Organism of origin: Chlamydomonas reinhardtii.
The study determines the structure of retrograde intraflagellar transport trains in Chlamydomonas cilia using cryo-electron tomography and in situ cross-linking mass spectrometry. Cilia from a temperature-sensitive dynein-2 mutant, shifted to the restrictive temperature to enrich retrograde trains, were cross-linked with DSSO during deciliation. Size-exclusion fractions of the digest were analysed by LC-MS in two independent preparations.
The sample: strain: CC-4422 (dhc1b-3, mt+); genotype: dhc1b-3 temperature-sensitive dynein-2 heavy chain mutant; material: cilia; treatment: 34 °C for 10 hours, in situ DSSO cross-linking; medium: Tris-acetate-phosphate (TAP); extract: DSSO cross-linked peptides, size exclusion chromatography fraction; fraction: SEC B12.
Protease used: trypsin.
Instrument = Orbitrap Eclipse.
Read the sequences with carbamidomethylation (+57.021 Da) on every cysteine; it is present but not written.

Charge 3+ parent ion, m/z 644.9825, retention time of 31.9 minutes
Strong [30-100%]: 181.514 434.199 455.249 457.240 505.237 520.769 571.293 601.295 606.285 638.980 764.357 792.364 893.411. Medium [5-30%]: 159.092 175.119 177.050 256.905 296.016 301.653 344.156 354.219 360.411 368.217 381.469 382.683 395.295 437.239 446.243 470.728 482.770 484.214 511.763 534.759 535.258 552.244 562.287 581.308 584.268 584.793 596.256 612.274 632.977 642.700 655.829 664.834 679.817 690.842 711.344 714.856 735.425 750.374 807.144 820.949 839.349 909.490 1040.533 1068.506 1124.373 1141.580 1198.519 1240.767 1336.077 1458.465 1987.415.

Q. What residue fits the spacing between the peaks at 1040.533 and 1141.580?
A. Between the peaks lies a gap of 101.047, matching threonine (T), for which the residue mass is 101.048.

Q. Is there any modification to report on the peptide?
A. No reportable modification.

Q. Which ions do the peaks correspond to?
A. 175.12 [y1 +R]; 434.20 [y4 +SGD]; 505.24 [y5 +A]; 606.29 [y6 +T]; 792.36 [y7 +W]; 893.41 [y8 +T]; 1198.52 [y11 +SSM]; 735.43 [b6]; 368.22 [b6^2]; 909.49 [b8 +SS]; 455.25 [b8^2]; 1040.53 [b9 +M]; 520.77 [b9^2]; 1141.58 [b10 +T]; 571.29 [b10^2]; 714.86 [b12^2 +WT]; 750.37 [b13^2 +A]; 446.24 [b8-H2O^2]; 511.76 [b9-H2O^2]; 562.29 [b10-H2O^2]; 638.98 [prec-H2O^3]; 159.09 [imm(W)]

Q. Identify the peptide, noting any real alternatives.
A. IHRNTISSMTWTASGDR [almost certain]

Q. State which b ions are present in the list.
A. b6, b8, b9, b10, b12 and b13.

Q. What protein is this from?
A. Uncharacterized protein (CHLRE_08g362650v5, A0A2K3DGM1), residues 101 to 117 (not unique: other genes encoding it, 1).

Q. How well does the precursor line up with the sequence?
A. The error is -0.8 ppm, given a calculated m/z of 644.9830.